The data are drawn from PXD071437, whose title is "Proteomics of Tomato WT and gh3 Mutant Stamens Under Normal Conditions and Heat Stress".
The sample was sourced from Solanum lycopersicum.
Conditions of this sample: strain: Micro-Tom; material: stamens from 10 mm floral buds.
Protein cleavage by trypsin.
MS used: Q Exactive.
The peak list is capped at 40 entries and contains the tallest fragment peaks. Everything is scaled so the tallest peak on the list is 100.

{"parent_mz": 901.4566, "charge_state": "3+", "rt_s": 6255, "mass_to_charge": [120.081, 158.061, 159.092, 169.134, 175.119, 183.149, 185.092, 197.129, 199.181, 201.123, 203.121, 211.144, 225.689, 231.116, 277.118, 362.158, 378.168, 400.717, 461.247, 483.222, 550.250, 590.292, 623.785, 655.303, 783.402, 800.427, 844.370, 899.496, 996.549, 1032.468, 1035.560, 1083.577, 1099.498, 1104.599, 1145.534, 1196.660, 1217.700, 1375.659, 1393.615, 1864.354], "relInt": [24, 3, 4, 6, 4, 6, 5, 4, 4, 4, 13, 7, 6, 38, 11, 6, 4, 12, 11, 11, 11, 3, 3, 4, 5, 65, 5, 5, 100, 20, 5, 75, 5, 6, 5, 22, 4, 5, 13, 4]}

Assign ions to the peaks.
* 175.119 = y1
* 461.247 = y4
* 590.292 = y5
* 800.427 = y7
* 400.717 = y7++
* 899.496 = y8
* 996.549 = y9
* 1083.577 = y10
* 1196.660 = y11
* 231.116 = b2
* 362.158 = b3
* 844.370 = b8
* 1393.615 = b13
* 783.402 = y7-NH3
* 1099.498 = b11-H2O
* 203.121 = a2
* 169.134 = internal PV-CO
* 183.149 = internal PL-CO
* 185.092 = internal SP
* 197.129 = internal PV
* 201.123 = internal VT
* 211.144 = internal PL
* 277.118 = internal FE
* 378.168 = internal TFE
* 483.222 = internal PGDNV
* 120.081 = F immonium

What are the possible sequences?
MVMPGDNVTATFELISPVPLETGQR
Match confidence: 0.99

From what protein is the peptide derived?
Elongation factor Tu (LOC101268512, A0A3Q7I6B5), residues 406 to 430.

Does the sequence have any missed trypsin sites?
Missed sites: 0.

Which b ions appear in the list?
b2, b3, b8 and b13.